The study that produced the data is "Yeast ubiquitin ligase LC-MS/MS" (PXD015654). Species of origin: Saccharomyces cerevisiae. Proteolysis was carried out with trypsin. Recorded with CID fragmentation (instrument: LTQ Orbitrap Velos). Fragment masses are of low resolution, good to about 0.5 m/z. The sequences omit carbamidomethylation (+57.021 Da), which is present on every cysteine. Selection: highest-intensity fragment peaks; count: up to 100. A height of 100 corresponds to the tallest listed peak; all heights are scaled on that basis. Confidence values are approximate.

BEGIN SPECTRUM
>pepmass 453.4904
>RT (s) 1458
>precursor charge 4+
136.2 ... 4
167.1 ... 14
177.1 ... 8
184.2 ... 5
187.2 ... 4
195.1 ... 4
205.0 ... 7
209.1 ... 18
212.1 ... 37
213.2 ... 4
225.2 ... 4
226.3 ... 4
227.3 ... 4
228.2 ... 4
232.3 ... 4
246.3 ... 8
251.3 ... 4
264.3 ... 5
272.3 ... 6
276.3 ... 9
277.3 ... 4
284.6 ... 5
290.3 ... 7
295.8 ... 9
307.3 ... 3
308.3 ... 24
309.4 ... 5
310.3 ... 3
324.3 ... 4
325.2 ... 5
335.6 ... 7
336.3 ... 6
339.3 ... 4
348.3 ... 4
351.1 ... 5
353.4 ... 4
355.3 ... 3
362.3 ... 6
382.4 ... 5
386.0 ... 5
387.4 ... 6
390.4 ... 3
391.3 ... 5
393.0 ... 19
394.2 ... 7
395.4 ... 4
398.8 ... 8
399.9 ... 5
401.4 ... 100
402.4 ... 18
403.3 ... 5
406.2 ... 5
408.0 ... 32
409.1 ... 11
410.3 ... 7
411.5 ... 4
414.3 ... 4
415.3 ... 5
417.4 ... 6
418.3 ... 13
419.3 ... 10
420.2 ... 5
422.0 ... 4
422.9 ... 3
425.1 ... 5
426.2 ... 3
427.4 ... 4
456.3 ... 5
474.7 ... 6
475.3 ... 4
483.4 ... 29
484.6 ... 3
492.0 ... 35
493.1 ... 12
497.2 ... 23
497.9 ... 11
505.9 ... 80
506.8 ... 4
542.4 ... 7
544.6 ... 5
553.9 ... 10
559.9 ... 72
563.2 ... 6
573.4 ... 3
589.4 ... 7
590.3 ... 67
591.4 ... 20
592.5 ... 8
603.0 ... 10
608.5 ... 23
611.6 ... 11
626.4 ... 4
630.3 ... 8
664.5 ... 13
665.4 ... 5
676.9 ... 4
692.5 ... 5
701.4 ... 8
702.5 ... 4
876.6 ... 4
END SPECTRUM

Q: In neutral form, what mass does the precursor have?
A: The calculation (m/z − 1.00728) × 4 returns 1809.932 Da.

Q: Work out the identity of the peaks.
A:
- b2+, 232.3
- y5++, 295.8
- y7++, 401.4
- b11+++, 408.0
- b9++, 505.9
- y15+++, 559.9
- y5+, 590.3
- y5+ isotope, 591.4
- y11++, 608.5
- b11++, 611.6

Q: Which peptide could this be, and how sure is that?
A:
* K(+6.02)PNLHGYGHPNPPNEK(+6.02) - fairly confident, 95%